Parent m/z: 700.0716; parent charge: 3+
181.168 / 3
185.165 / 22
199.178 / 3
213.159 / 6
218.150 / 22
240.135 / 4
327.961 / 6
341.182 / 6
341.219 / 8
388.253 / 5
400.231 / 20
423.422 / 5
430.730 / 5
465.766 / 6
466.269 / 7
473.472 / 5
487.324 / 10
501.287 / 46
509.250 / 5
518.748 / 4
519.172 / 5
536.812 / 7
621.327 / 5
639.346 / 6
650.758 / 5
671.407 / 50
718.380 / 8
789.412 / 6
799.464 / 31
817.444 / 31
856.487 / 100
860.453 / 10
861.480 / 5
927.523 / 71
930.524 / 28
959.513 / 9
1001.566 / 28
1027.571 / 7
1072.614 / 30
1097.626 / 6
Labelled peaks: 218.15 (y2) | 388.25 (y4) | 487.32 (y5) | 671.41 (y7) | 799.46 (y9) | 400.23 (y9^2) | 856.49 (y10) | 927.52 (y11) | 1097.63 (y13) | 213.16 (b2) | 341.22 (b3) | 817.44 (b7) | 930.52 (b8) | 1001.57 (b9) | 1072.61 (b10) | 185.17 (a2) | 341.18 (int(PSVG))
Assignment: LVQIEYALAAVAGGAPSVGIKA (very strong)
Elemental formula: C96H160N24O28; Calculated mass: 2097.1834 Da; Protein match: Proteasome subunit alpha type-2 (PSMA2, P25787); Position in protein: 19-40; Protein's organism: Homo sapiens; Measured neutral mass: 2097.193 Da

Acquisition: The sample under study is from Homo sapiens. The sample: run type: fraction series; material: cell lysate tryptic digest; method: 2D SCX-RP UHPLC-MS/MS, long gradients; fraction: SCX 20 mM salt step. For these spectra the fragmentation method was HCD.